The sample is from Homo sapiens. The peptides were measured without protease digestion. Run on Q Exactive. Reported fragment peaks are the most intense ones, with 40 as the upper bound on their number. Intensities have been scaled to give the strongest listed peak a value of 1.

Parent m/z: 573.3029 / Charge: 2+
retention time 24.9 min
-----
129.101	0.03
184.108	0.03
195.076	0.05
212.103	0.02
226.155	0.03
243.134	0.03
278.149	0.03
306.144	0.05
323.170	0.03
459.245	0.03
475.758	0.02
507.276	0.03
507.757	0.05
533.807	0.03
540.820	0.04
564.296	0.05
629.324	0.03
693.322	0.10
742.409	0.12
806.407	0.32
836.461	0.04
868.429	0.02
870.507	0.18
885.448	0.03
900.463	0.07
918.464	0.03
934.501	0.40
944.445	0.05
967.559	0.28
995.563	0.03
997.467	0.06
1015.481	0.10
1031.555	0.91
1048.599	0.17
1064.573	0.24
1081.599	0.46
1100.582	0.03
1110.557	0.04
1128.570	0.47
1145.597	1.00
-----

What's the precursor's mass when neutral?
That works out to 1144.591 Da: (m/z − 1.00728) × 2.

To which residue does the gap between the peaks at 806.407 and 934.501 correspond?
Delta = 128.094; match: lysine (K) (residue mass 128.095).

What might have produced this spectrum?
NPKLREM[Oxidation]EL
Certainty: near certain, 99%

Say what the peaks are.
| m/z | ion |
|---|---|
| 1145.60 | precursor+ |
| 1031.56 | y8+ |
| 934.50 | y7+ |
| 806.41 | y6+ |
| 967.56 | y8-CH4SO+ |
| 870.51 | y7-CH4SO+ |
| 742.41 | y6-CH4SO+ |
| 693.32 | y5+ |
| 195.08 | b2-NH3+ |
| 564.30 | precursor-H2O++ |
| 507.76 | b8++ |
| 629.32 | y5-CH4SO+ |
| 184.11 | a2+ |
| 507.28 | y8-H2O++ |
| 323.17 | b3-NH3+ |
| 243.13 | y2-H2O+ |
| 459.25 | y7-NH3++ |
| 212.10 | b2+ |
| 868.43 | b7-NH3+ |

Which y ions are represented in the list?
y5, y6, y7 and y8.

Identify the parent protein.
Trichoplein keratin filament-binding protein (TCHP, Q9BT92), residues 147 to 155.

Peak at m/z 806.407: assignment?
mz=806.407; ion=y6+; description=the last 6 residues (LREMEL), charge 1+